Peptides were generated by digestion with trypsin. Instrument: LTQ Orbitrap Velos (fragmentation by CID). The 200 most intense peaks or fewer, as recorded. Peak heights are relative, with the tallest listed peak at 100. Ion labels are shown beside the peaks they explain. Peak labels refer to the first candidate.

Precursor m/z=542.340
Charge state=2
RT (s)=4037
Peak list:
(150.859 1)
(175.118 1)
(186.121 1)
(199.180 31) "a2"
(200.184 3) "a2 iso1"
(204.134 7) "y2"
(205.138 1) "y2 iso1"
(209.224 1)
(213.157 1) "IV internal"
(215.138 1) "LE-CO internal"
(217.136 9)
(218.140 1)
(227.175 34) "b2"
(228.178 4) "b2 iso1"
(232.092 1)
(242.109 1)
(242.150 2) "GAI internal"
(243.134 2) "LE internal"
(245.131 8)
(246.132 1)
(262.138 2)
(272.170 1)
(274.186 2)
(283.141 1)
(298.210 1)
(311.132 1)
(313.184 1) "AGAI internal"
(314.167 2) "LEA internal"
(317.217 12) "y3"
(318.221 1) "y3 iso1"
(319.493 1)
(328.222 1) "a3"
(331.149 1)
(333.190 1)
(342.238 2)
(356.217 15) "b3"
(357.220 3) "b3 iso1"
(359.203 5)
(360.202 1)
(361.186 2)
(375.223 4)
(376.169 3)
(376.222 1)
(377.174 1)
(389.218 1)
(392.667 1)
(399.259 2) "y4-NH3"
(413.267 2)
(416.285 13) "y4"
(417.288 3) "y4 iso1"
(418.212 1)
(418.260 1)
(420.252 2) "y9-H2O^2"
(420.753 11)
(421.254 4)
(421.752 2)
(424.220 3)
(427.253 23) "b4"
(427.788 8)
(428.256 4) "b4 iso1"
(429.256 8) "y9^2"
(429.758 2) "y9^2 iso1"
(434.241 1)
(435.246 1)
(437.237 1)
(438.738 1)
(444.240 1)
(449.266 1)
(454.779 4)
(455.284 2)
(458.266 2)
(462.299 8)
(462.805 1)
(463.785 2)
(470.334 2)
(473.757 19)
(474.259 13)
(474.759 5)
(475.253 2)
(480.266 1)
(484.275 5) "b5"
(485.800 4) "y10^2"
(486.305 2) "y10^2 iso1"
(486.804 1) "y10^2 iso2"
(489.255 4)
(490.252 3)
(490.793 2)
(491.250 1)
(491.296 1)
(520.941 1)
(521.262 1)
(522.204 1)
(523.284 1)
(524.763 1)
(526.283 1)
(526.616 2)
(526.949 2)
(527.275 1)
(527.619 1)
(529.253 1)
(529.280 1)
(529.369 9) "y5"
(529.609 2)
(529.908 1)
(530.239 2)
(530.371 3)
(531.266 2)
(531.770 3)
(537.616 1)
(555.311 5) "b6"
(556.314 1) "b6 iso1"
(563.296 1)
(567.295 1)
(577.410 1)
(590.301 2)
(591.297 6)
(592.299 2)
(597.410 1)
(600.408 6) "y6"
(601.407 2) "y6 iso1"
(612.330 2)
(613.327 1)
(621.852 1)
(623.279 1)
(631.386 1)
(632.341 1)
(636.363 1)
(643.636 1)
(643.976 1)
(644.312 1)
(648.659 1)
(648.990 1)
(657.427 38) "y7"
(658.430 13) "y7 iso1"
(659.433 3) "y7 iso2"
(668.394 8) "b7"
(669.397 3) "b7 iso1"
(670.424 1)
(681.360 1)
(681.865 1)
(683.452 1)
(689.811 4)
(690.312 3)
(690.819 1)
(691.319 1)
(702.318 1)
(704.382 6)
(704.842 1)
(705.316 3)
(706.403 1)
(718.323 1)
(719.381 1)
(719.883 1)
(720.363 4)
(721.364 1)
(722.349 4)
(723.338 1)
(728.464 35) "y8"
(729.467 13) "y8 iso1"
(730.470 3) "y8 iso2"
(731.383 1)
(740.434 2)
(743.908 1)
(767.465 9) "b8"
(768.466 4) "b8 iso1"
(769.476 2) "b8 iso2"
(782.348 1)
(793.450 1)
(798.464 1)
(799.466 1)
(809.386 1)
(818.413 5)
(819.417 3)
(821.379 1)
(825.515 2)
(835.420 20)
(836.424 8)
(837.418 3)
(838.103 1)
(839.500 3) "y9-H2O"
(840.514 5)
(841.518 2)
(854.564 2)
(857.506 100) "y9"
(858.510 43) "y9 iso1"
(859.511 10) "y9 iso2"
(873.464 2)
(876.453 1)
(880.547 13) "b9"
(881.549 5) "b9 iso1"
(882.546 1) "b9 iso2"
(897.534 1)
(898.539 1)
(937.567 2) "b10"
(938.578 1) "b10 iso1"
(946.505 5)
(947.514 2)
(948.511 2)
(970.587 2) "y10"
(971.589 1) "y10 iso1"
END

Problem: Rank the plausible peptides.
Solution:
  LLEAGAIVLGK, 99%

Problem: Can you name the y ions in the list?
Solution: y2, y3, y4, y5, y6, y7, y8, y9 and y10.

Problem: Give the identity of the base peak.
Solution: What appears at m/z 857.506 is y9, namely the last 9 residues (EAGAIVLGK), charge 1+.

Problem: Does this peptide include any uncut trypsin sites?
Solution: No missed cleavages.